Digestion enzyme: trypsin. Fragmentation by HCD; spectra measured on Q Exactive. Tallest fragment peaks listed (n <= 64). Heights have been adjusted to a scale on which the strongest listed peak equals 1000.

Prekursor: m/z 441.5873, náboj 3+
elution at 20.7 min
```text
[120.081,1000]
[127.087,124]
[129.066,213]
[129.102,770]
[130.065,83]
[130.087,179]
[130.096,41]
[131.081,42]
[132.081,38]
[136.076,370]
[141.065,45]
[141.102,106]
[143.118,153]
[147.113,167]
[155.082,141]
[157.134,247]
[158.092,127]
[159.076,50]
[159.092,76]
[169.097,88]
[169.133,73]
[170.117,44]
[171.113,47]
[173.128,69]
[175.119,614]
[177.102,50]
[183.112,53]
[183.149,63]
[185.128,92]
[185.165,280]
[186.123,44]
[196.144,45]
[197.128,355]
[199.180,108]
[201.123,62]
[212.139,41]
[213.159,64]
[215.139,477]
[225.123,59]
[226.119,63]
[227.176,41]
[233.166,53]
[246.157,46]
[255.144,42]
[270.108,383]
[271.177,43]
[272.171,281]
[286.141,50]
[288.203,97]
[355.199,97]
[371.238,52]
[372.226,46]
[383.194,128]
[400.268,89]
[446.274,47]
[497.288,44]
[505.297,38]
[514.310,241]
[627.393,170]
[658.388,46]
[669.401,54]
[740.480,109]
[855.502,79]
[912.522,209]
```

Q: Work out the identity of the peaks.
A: y1 +R at 175.119, y2 +P at 272.171, y3 +K at 400.268, y4 +N at 514.310, y5 +L at 627.393, y6 +L at 740.480, y7 +D at 855.502, y8 +G at 912.522, y9^2 +P at 505.297, y1-17 at 158.092, y2-17 at 255.144, y4-17 at 497.288, b2-18 at 225.123, a2 at 215.139, APG internal at 226.119, PGD internal at 270.108, GDL internal at 286.141, PGDL internal at 383.194

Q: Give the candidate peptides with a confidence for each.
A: EIAPGDLLNKPR - 99%